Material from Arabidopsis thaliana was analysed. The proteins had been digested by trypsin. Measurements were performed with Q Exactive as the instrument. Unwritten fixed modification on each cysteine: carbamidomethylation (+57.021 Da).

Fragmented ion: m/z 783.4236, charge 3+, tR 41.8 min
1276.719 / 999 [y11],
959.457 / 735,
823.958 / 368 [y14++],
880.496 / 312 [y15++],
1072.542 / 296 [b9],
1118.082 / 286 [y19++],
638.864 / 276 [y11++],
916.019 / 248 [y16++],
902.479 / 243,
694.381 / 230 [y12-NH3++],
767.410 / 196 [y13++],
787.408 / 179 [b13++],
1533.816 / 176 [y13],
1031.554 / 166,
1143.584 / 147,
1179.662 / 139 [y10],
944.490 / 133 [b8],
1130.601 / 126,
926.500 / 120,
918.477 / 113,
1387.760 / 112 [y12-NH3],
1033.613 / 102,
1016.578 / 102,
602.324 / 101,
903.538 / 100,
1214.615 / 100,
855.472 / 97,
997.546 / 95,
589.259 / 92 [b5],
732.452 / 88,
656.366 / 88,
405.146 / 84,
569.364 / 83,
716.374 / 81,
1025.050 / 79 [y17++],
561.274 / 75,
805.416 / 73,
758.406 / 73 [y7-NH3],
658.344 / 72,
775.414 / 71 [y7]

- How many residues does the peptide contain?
  Length: 20 residues.

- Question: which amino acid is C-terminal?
  K (lysine).

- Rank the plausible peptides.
  LGEW(+31.99)ALLEQPYIKDDSVLVK [90%]

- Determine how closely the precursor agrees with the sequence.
  Calculated m/z 783.4177 implies an error of +7.6 ppm.

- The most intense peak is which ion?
  Identity of m/z 1276.719: y11 - the last 11 residues (PYIKDDSVLVK), charge 1+.

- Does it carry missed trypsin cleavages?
  1 left uncut: after K13.